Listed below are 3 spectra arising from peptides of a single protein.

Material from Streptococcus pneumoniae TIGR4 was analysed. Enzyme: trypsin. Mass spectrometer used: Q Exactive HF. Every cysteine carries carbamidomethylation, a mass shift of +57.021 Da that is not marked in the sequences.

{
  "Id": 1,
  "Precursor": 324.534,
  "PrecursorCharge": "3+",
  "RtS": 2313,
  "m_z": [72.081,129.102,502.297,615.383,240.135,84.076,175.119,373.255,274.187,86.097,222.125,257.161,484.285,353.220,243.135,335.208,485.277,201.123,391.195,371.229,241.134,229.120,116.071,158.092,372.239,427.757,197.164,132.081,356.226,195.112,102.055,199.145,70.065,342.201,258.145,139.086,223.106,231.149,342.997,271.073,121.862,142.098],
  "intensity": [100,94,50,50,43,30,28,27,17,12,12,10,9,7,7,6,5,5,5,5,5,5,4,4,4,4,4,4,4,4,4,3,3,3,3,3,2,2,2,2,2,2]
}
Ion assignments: 175.12 y1 +R, 274.19 y2 +V, 373.26 y3 +V, 502.30 y4 +E, 615.38 y5 +I, 372.24 y6^2+ +K, 229.12 b2 +VE, 158.09 y1-NH3, 257.16 y2-NH3, 356.23 y3-NH3, 484.29 y4-H2O, 427.76 y7-H2O^2+, 201.12 a2, 199.15 internal-VV, 240.14 internal-EK-H2O, 243.14 internal-IE, 258.15 internal-EK, 342.20 internal-IEV, 353.22 internal-EKI-H2O, 371.23 internal-EKI, 72.08 imm V, 86.10 imm L/I, 102.06 imm E
Best hit: VEKIEVVR
Estimated confidence: 99%

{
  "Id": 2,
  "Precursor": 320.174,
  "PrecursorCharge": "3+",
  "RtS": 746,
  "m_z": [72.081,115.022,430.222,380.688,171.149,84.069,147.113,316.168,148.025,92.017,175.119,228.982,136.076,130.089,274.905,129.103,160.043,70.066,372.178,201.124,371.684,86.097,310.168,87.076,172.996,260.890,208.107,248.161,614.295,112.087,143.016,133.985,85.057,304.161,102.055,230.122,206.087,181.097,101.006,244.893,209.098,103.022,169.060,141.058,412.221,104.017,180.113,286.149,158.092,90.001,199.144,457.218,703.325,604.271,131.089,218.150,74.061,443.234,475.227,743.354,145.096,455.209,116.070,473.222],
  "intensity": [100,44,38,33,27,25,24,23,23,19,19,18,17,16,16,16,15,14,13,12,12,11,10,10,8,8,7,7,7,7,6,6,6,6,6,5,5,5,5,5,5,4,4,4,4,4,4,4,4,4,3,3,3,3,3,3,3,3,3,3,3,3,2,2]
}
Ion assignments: 175.12 y1 +R, 304.16 y2 +E, 316.17 y5^2+ +GNR, 380.69 y6^2+ +E, 430.22 y7^2+ +V, 199.14 b2 +VV, 158.09 y1-NH3, 286.15 y2-H2O, 443.23 y3-NH3, 614.30 y5-NH3, 371.68 y6-H2O^2+, 372.18 y6-NH3^2+, 171.15 a2, 457.22 internal-EGNR, 72.08 imm V, 102.06 imm E, 112.09 imm R-NH3
Best hit: VVEGNRER
Estimated confidence: 99%

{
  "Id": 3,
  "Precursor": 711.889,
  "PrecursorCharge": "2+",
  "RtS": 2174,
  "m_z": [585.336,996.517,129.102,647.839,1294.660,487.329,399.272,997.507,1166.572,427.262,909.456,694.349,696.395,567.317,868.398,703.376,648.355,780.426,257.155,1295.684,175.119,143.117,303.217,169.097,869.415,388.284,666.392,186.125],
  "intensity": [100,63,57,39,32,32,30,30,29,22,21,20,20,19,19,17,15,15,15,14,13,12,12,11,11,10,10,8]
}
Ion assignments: 303.22 y2 +RK, 666.39 y5 +YTV, 780.43 y6 +N, 996.52 y8 +SE, 1294.66 y12, 647.84 y12^2+, 186.13 b2 +KG, 427.26 b5 +AGI, 129.10 y1-H2O, 169.10 b2-NH3, 399.27 a5, 703.38 parent-NH3^2+
Best hit: KGAGISENYTVRK
Estimated confidence: 99%

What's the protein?
Large ribosomal subunit protein bL19 (rplS, Q97QC6).

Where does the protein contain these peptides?
VVEGNRER (32-39), KGAGISENYTVRK (51-63), VEKIEVVR (81-88).

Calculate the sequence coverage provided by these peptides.
The peptides cover 29 of the 115 residues, i.e. 25%.